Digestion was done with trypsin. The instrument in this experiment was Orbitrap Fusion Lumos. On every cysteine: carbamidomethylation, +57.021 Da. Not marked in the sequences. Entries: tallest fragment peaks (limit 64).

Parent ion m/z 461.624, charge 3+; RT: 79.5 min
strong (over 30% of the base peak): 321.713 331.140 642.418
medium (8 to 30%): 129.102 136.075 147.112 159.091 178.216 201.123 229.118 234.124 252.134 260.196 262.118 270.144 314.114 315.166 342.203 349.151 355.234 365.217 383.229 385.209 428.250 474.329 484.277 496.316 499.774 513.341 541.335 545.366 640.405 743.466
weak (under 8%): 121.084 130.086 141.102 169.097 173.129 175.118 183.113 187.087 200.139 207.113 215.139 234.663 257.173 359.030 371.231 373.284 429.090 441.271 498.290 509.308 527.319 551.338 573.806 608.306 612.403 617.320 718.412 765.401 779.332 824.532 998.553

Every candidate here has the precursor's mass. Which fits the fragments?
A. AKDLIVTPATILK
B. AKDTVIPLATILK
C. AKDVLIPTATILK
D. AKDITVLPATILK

It's A: AKDLIVTPATILK.

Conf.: confident
Fragment assignments: [(129.102, "y1-H2O+"), (130.086, "y1-NH3+"), (147.112, "y1+"), (183.113, "b2-NH3+"), (200.139, "b2+"), (252.134, "TPA-H2O internal"), (260.196, "y2+"), (270.144, "TPA internal"), (315.166, "b3+"), (321.713, "y6++"), (342.203, "DLI internal"), (371.231, "b7++"), (373.284, "y3+"), (383.229, "PATI internal"), (428.250, "b4+"), (441.271, "DLIV internal"), (474.329, "y4+"), (496.316, "PATIL internal"), (513.341, "a5+"), (541.335, "b5+"), (545.366, "y5+"), (612.403, "a6+"), (640.405, "b6+"), (642.418, "y6+"), (743.466, "y7+")]